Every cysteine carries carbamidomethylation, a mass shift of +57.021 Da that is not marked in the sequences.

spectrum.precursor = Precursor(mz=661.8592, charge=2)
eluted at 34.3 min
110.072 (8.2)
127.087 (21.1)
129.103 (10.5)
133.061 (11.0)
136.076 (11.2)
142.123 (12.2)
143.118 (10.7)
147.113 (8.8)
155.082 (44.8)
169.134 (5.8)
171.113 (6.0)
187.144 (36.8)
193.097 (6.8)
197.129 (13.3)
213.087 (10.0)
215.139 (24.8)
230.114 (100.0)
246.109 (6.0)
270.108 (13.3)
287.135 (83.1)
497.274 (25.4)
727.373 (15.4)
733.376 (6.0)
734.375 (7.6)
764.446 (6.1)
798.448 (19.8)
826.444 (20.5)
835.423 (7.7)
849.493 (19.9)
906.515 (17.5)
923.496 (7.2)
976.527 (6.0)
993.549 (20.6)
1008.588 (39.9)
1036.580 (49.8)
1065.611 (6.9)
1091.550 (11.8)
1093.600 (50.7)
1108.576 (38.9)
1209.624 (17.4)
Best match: ITDSGPRVPIGPN
Probability correct: 99%
Molecular formula: C57H95N17O19; Calculated monoisotopic mass: 1321.6990 Da; Error: +3.7 ppm; Matched intensity: 88%; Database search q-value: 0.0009; Precursor neutral mass: 1321.704 Da; Termini: one end was not made by the enzyme; Residues whose order the peaks leave open: P6-R7
Peak annotations: int. GP-CO 127.087, y1 133.061, int. IG-CO 143.118, int. GP 155.082, int. IG 171.113, a2 187.144, b2-H2O 197.129, y2-NH3 213.087, b2 215.139, y2 230.114, y3-NH3 270.108, y3 287.135, y5 497.274, b7 727.373, a8 798.448, b8 826.444, y8 849.493, y9 906.515, b9 923.496, y10-NH3 976.527, y10 993.549, a10 1008.588, b10 1036.580, a11 1065.611, y11-NH3 1091.550, b11 1093.600, y11 1108.576, y12 1209.624

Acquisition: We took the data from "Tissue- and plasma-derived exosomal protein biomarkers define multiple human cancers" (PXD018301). Organisms in this study: Homo sapiens and Mus musculus. The peptides result from digestion with trypsin. Spectra were acquired by HCD fragmentation.